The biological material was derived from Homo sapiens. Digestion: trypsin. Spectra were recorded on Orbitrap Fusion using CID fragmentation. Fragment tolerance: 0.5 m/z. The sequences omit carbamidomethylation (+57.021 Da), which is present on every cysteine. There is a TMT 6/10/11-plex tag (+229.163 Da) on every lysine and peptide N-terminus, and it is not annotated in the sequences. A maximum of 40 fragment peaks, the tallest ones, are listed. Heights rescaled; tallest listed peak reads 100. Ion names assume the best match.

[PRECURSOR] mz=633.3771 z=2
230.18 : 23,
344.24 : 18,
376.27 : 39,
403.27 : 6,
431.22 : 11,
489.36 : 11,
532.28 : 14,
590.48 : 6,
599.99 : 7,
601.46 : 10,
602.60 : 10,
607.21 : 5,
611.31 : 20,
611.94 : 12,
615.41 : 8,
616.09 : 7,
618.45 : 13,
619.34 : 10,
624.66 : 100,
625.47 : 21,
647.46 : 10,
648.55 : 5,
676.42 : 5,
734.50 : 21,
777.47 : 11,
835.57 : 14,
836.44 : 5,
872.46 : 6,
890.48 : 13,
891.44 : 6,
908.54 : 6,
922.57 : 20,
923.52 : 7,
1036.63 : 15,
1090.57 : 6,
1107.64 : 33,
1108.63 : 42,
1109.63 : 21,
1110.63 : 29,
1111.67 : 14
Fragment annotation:
- b_1, 344.24
- y_1, 376.27
- a_2, 403.27
- b_2, 431.22
- y_2, 489.36
- b_3, 532.28
- y_3, 590.48
- precursor-18^2+, 624.66
- y_4, 647.46
- y_4 13C, 648.55
- b_5, 676.42
- y_5, 734.50
- b_6, 777.47
- y_6, 835.57
- y_6 13C, 836.44
- b_7-18, 872.46
- b_7, 890.48
- b_7 13C, 891.44
- y_7, 922.57
- y_7 13C, 923.52
Rank 1: NSTSGTIK
Conf.: near certain
Close rivals: none
Mods: only the fixed ones | Elemental formula: C48[13C]8H98N12[15N]2O18 | Theoretical neutral mass: 1264.7393 Da | Protein match: Nucleolus and neural progenitor protein (NEPRO, Q6NW34) | Location: 546-553 | Organism: Homo sapiens | Measured neutral mass: 1264.740 Da | Residues whose order the peaks leave open: none